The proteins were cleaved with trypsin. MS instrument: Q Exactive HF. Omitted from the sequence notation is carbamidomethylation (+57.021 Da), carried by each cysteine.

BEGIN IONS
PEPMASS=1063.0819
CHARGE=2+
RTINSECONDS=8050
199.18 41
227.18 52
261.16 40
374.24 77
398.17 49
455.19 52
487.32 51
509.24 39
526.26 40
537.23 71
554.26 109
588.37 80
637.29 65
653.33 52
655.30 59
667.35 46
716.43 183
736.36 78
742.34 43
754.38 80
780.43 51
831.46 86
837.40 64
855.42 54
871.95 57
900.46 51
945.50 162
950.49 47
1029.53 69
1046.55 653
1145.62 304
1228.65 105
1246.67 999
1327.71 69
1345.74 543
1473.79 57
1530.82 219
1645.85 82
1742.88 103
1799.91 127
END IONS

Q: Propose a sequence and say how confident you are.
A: IIVGPDGQVTVTNDGATILNK (almost certain)

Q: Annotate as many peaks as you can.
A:
y2	261.16
y3	374.24
y4	487.32
y5	588.37
y7	716.43
y8	831.46
y9	945.50
y10	1046.55
y11	1145.62
y12	1246.67
y13	1345.74
y14	1473.79
y15	1530.82
y16	1645.85
y17	1742.88
y17^2	871.95
y18	1799.91
y18^2	900.46
b2	227.18
b8	780.43
y10-NH3	1029.53
y12-H2O	1228.65
a2	199.18
int. PDGQ	398.17

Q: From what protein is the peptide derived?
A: T-complex protein 1 subunit epsilon (BN1205_047080, B9PUM9, Toxoplasma gondii), residues 56 to 76.

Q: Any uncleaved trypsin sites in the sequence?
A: No site was missed.